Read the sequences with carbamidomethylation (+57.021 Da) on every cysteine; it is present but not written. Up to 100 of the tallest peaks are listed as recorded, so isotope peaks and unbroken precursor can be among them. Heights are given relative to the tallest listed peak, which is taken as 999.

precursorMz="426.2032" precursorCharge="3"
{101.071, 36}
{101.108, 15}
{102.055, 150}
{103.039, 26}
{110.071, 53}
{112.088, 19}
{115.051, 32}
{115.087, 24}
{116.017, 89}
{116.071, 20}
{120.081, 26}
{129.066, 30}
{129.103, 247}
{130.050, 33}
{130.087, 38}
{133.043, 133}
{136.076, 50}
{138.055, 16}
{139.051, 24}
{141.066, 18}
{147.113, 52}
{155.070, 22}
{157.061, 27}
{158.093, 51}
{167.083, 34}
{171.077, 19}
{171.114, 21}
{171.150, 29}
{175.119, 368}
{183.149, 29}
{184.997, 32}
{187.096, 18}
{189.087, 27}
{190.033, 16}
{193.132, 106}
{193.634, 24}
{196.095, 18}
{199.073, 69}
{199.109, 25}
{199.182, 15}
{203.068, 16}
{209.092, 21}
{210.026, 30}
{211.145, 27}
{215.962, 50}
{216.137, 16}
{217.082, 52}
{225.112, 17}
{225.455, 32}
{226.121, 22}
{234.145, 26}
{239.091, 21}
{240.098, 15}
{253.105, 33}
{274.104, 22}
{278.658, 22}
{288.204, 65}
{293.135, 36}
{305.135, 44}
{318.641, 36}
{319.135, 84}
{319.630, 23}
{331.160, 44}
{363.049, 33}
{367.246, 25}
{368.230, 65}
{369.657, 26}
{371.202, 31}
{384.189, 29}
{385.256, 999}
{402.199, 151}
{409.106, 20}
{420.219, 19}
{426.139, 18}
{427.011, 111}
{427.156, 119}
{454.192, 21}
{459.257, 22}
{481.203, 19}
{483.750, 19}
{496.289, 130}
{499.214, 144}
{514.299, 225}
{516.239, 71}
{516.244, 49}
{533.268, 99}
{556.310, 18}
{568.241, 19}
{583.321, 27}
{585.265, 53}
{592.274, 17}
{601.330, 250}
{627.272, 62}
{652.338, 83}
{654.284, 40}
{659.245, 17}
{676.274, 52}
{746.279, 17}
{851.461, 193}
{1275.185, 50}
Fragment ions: 101.108 a1, 102.055 immonium E, 112.088 immonium R-NH3, 133.043 immonium C(cam), 158.093 y1-NH3, 175.119 y1, 183.149 internal PL-CO, 189.087 internal SE-CO, 193.132 y3++, 193.634 y3++ M+1, 199.073 internal SE-H2O, 199.109 b2-NH3, 203.068 internal SD, 211.145 internal PL, 216.137 b2, 217.082 internal SE, 274.104 internal SDA, 288.204 y2, 331.160 b3, 367.246 y3-H2O, 368.230 y3-NH3, 384.189 b4-H2O, 385.256 y3, 402.199 b4, 496.289 y4-H2O, 499.214 b5-NH3, 514.299 y4, 516.239 b5, 583.321 y5-H2O, 601.330 y5, 659.245 b6-NH3, 676.274 b6, 746.279 b7-NH3
Interpretation: KSDANCSEPLR
Est. probability: 0.99
Other contenders: none
Molecular formula: C50H85N17O20S
Calculated mass: 1275.5877 Da
Mass error: +0.0 ppm
Intensity explained: 56%
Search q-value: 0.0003
Source protein: Protein BTN2 (BTN2, P53286)
Residues: 53-63
Protein's organism: Saccharomyces cerevisiae
Observed mass: 1275.588 Da
Order not fixed by the main ion series: K1-S2

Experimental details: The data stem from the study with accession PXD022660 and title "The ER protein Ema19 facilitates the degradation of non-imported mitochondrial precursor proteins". The study covers Chlamydomonas reinhardtii and Saccharomyces cerevisiae. The study asks how the ER membrane protein Ema19 affects the fate of mitochondrial precursor proteins that fail to be imported in yeast. Conditions of this sample: material: cell lysate; medium: full medium with 2% glucose; extract: GFP-Trap co-immunoprecipitation, on-bead tryptic digest. Cleavage enzyme: trypsin. MS instrument: Q Exactive HF. Note that fragments of known charge are reported as if singly charged.